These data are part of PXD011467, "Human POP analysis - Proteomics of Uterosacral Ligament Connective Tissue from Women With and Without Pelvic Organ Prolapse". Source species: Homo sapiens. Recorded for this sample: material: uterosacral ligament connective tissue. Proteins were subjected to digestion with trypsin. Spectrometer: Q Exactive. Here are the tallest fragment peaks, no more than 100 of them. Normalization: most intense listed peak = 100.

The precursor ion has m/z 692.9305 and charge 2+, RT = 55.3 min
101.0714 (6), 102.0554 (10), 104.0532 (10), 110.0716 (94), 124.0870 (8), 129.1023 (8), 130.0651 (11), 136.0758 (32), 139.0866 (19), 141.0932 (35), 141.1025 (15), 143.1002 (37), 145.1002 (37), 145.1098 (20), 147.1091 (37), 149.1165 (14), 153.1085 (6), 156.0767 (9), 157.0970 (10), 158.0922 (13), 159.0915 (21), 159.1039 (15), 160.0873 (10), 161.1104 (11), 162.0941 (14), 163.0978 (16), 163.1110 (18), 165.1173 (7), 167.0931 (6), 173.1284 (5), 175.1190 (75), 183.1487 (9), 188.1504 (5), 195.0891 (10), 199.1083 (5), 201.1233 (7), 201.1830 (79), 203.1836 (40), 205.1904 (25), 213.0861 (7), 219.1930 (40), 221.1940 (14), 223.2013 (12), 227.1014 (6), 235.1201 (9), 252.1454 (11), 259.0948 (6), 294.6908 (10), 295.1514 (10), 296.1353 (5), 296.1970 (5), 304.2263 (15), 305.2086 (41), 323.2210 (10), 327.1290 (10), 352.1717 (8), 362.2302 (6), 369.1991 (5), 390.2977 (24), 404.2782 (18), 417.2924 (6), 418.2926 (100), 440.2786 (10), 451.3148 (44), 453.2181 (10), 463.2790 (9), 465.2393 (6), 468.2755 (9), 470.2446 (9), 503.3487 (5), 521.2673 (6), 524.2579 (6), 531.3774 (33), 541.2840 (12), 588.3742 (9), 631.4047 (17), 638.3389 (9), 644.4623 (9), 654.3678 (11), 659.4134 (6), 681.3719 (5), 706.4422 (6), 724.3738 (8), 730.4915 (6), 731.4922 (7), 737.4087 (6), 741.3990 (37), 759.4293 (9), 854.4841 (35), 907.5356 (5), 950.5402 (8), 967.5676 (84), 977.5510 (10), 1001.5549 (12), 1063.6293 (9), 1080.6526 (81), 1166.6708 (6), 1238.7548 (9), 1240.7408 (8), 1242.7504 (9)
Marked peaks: imm(H) = 110.0716, y1-NH3 = 158.0922, y1 = 175.1190, y2-NH3 = 295.1514, TGH internal = 296.1353, y3-NH3 = 352.1717, y3 = 369.1991, a1 = 390.2977, b1 = 418.2926, y4-NH3 = 453.2181, y4 = 470.2446, y5-NH3 = 524.2579, b2 = 531.3774, y5 = 541.2840, b3 = 644.4623, y6 = 654.3678, y7-NH3 = 724.3738, b4 = 731.4922, y7 = 741.3990, y8 = 854.4841, y9-NH3 = 950.5402, y9 = 967.5676
Peptide call: [iTRAQ8plex]-ILISLATGHR
Confidence: 99%
Elemental formula: C55[13C]7H109N18[15N]O16; Mass error: -2.9 ppm; Share of listed intensity explained: 34%; Backbone bonds with an ion: 8 of 9; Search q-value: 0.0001; Taxon: Homo sapiens